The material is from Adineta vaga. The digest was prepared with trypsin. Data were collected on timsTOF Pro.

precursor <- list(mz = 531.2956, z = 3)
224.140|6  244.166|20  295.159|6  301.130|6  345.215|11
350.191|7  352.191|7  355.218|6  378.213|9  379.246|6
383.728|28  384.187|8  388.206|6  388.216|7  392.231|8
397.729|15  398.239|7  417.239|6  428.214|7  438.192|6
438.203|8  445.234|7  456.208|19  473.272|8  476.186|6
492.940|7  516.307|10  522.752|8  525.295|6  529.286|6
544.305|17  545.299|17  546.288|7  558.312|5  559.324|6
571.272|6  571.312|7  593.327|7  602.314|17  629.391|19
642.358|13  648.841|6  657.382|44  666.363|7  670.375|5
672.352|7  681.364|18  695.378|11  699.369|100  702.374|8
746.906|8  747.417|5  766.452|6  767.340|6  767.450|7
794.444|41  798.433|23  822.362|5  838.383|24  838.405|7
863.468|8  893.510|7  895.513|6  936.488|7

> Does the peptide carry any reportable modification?
No, none.

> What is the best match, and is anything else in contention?
#1 IGHIHVHVPEGATPK - near certain

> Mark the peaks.
244.166 y2
345.215 y3
350.191 y7 2+
397.729 b7 2+
398.239 y4-H2O
445.234 int(GHIH)
456.208 int(PEGAT)
473.272 y5
525.295 prec-H2O 3+
558.312 b5
602.314 y6
629.391 a6
657.382 b6
681.364 y7-H2O
699.369 y7
702.374 y13-H2O 2+
766.452 a7
794.444 b7
798.433 y8
893.510 b8